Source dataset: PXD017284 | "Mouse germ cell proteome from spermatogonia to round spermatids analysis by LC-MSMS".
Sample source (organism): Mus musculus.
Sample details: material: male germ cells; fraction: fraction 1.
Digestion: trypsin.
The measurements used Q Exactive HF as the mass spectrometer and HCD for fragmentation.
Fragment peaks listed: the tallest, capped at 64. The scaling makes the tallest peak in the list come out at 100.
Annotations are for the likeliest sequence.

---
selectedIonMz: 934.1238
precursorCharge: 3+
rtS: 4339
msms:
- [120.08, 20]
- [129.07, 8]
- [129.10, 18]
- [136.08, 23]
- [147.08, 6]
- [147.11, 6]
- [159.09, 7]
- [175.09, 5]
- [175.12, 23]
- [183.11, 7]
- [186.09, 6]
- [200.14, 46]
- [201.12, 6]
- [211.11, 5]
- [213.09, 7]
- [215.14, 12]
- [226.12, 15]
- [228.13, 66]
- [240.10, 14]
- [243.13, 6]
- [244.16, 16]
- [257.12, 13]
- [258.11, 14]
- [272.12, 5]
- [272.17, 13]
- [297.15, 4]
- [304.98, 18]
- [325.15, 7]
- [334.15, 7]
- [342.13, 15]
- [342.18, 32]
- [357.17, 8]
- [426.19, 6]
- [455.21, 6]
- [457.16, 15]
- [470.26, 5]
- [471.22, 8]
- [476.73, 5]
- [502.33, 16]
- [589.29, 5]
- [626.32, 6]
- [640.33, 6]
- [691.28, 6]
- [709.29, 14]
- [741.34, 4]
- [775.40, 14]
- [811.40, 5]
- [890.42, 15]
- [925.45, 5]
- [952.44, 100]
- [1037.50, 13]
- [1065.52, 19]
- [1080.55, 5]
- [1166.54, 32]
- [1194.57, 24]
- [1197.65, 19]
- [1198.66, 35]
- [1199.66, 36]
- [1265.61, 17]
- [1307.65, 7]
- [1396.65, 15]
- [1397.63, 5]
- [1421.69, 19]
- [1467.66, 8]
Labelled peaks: 129.10 -> y1-H2O, 147.11 -> y1, 200.14 -> a2, 211.11 -> b2-NH3, 228.13 -> b2, 244.16 -> y2, 257.12 -> int(NAA), 325.15 -> b3-NH3, 342.13 -> int(PDE), 342.18 -> b3, 357.17 -> int(EIN), 457.16 -> int(DPDE), 470.26 -> int(EINI), 476.73 -> y9 2+, 626.32 -> y6, 640.33 -> b6, 741.34 -> y7, 952.44 -> y9, 1065.52 -> y10, 1194.57 -> y11, 1307.65 -> y12, 1421.69 -> y13
Peptide: NLNLNAAVDPDEINIEIPNDSHSAPK
Conf.: probable
Molecular formula: C119H190N34O44
Error: -6.4 ppm
Matched intensity: 46%
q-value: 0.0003
Protein match: Ubiquitin carboxyl-terminal hydrolase 16 (Usp16, Q99LG0)
Position in protein: 580-605